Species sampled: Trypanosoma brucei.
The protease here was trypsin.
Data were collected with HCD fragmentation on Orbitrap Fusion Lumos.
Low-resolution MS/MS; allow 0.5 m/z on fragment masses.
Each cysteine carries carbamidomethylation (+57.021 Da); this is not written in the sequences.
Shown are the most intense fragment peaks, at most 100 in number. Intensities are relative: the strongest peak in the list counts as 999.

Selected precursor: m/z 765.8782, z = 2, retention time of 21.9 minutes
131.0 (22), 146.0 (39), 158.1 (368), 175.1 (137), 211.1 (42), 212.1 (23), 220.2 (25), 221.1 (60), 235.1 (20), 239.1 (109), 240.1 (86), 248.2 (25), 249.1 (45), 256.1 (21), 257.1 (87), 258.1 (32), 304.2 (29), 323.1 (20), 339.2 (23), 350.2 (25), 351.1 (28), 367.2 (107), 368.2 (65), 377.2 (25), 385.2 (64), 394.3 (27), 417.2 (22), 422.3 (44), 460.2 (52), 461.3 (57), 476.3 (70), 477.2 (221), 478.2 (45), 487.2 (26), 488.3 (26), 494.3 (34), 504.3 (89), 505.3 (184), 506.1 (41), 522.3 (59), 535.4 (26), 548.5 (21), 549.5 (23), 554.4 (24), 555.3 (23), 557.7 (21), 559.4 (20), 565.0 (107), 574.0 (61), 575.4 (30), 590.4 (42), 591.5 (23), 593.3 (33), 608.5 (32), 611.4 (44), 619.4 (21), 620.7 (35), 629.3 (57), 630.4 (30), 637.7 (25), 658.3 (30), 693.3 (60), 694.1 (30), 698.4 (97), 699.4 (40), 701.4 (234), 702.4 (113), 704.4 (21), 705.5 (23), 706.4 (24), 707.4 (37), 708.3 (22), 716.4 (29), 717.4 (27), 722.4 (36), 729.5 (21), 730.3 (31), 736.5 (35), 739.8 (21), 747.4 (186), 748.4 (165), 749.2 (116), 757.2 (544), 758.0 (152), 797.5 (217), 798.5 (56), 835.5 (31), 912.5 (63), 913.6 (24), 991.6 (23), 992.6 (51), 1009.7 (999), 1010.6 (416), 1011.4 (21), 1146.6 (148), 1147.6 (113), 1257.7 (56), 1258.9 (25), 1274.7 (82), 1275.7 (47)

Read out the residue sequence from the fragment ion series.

From precursor m/z 765.8782 and charge 2+, the neutral mass comes to 1529.742 Da.

y ladder (C-terminus first), start = water + proton (19.018):
y1 175.1: +156.1 = R
y2 304.2: +129.1 = E
y4 554.4: +250.2 = a gap that may be H + L/I, or S + Y (this step gives no order)
y5 611.4: +57.0 = G
y6 698.4: +87.0 = S
y7 797.5: +99.1 = V
y8 912.5: +115.0 = D
y9 1009.7: +97.2 = P
y10 1146.6: +136.9 = H
y11 1274.7: +128.1 = K/Q
Delta mass, final y ion to intact peptide (MH+): 256.0 = perhaps K/Q + K/Q

b ions in order from the N-terminus, measured from a proton (1.007):
b2 257.1: +256.1 = perhaps K/Q + K/Q
b3 385.2: +128.1 = K/Q
b4 522.3: +137.1 = H
b5 619.4: +97.1 = P

So far the sequence reads {256.1}(K/Q)HPDVSG{250.2}ER, with masses in place of the unread parts.

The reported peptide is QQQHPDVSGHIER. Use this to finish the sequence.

- QQ: calculated 256.117, observed 256.1
- HI: calculated 250.143, observed 250.2
Calculated mass 1529.734 Da; observed 1529.742 Da.

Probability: 99%
Matched peaks:
ion	m/z
y1	175.1
b2-H2O	239.1
b2	257.1
y2	304.2
b3-H2O	367.2
b3	385.2
a4	494.3
b4-H2O	504.3
b4-NH3	505.3
b4	522.3
y4	554.4
y10-H2O++	565.0
y5	611.4
b5	619.4
y6	698.4
y6 M+1	699.4
a6	706.4
b6-H2O	716.4
precursor-H2O++	757.2
y7	797.5
y7 M+1	798.5
y8	912.5
y8 M+1	913.6
y9-H2O	991.6
y9-NH3	992.6
y9	1009.7
y9 M+1	1010.6
y10	1146.6
y10 M+1	1147.6
y11-NH3	1257.7
y11-NH3 M+1	1258.9
y11	1274.7
y11 M+1	1275.7